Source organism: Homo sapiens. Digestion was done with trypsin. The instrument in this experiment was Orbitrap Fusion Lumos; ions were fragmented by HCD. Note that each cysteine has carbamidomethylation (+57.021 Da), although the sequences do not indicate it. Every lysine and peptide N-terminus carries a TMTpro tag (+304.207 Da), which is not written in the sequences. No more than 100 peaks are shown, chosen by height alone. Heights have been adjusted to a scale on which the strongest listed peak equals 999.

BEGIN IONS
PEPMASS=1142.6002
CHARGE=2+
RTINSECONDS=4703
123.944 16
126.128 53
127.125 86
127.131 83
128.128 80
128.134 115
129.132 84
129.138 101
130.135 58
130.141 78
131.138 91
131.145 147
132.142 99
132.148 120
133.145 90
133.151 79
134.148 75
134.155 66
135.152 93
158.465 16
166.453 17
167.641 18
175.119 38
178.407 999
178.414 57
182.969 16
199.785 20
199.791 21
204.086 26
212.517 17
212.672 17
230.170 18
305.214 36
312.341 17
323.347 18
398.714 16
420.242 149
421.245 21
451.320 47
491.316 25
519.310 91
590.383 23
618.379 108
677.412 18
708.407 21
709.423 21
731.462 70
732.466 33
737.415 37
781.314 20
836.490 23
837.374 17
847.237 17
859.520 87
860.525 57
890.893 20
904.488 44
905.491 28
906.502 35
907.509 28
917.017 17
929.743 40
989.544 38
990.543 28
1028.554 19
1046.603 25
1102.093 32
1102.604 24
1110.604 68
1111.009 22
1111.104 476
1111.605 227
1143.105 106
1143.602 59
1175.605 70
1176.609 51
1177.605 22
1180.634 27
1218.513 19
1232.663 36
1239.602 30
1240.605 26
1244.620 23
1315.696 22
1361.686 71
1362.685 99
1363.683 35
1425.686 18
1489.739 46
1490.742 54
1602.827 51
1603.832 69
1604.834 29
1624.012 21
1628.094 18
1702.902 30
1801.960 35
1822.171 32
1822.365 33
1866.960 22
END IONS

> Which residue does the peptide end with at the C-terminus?
R (arginine).

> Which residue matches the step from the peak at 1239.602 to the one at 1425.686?
Subtraction gives 186.084, which matches the residue mass of tryptophan (W) (186.079).

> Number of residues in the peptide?
The peptide is 17 residues long.

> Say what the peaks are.
b1: 420.242
reporter ion: 131.145
reporter ion: 132.148
reporter ion: 128.134
b3: 618.379
reporter ion: 129.138
y12-CH4SO M+1: 1362.685
reporter ion: 132.142
reporter ion: 135.152
b2: 519.310
reporter ion: 131.138
reporter ion: 133.145
b5: 859.520
reporter ion: 127.125
reporter ion: 129.132
reporter ion: 127.131
reporter ion: 128.128
reporter ion: 133.151
reporter ion: 130.141
reporter ion: 134.148
y12-CH4SO: 1361.686
b4: 731.462
y11-CH4SO: 1175.605
y14-CH4SO M+1: 1603.832
precursor-CH4SO(2+): 1110.604
reporter ion: 134.155
reporter ion: 130.135
b5 M+1: 860.525
y13-CH4SO M+1: 1490.742
reporter ion: 126.128
y11-CH4SO M+1: 1176.609
y14-CH4SO: 1602.827
y13-CH4SO: 1489.739
y1: 175.119
y9-CH4SO: 989.544
tag ion: 305.214
y8: 906.502
y12-CH4SO M+2: 1363.683
b4 M+1: 732.466
y11: 1239.602
y14-CH4SO M+2: 1604.834
y9-CH4SO M+1: 990.543
y8 M+1: 907.509
y11 M+1: 1240.605
a2: 491.316
a3: 590.383
y11-CH4SO M+2: 1177.605
b1 M+1: 421.245
y6: 708.407
y12: 1425.686

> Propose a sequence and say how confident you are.
DVVLQWGEM(+15.99)PTSVAYIR, 99%

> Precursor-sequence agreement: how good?
m/z calculated: 1142.6020. Resulting error: -1.6 ppm.

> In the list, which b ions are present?
b1, b2, b3, b4 and b5.

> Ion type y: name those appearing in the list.
y1, y6, y8, y11 and y12.

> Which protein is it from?
Mitogen-activated protein kinase kinase kinase kinase 4 (MAP4K4, O95819), residues 1153 to 1169.